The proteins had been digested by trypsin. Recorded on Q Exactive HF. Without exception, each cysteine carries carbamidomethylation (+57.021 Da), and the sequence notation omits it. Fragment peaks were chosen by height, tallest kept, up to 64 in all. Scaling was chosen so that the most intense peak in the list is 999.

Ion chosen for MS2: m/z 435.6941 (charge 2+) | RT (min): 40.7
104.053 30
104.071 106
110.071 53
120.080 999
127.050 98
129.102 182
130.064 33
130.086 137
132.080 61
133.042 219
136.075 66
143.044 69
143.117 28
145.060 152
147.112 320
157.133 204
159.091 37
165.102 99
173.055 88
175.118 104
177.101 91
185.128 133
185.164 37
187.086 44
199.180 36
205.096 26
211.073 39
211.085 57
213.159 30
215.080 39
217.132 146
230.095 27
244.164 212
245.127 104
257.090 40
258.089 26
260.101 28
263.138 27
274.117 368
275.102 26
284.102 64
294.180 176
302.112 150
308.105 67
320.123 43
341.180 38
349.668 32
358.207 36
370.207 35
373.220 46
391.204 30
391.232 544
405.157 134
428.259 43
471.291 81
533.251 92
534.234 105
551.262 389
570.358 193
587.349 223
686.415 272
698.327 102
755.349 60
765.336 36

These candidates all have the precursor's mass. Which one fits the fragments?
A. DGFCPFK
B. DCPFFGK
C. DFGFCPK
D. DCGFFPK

A, which is DGFCPFK.

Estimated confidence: very strong
Annotated peaks: imm(F) = 120.080 | y1-H2O = 129.102 | y1-NH3 = 130.086 | imm(C(cam)) = 133.042 | a2 = 145.060 | y1 = 147.112 | b2 = 173.055 | int. GF-CO = 177.101 | int. GF = 205.096 | int. PF-CO = 217.132 | int. CP-CO = 230.095 | int. PF = 245.127 | int. CP = 258.089 | y2 = 294.180 | b3-H2O = 302.112 | int. FC = 308.105 | b3 = 320.123 | y5(2+) = 349.668 | y3-H2O = 373.220 | y3 = 391.232 | int. FCP = 405.157 | y4-H2O = 533.251 | y4-NH3 = 534.234 | y4 = 551.262 | y5 = 698.327 | y6 = 755.349